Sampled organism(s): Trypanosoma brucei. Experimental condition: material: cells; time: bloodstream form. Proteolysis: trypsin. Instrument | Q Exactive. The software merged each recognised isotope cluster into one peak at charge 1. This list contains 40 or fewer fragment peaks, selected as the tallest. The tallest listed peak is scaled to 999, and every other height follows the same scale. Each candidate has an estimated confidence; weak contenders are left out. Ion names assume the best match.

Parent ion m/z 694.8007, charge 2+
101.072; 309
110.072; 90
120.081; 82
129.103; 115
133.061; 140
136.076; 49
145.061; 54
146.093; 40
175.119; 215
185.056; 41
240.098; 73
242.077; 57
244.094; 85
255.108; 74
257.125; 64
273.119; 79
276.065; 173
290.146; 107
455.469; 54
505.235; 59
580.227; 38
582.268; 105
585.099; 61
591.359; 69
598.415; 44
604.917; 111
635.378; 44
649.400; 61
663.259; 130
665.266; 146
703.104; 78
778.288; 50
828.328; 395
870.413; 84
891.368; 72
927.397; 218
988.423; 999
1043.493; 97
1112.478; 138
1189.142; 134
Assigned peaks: 175.119: y1 | 290.146: y2 | 663.259: y5 | 778.288: y6 | 891.368: y7 | 988.423: y8 | 145.061: b2 | 273.119: b3 | 255.108: b3-H2O | 101.072: imm(Q)
First choice: GSQQPLDEDEDR, very strong
Precursor mass error: +1.2 ppm
Intensity explained: 42%
Backbone bonds with an ion: 8 of 11
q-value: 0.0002
Source protein: Uncharacterized protein (Tb04.2H8.1330, D6XFL1)
Residues: 30-41
Organism: Trypanosoma brucei
Neutral mass: 1387.587 Da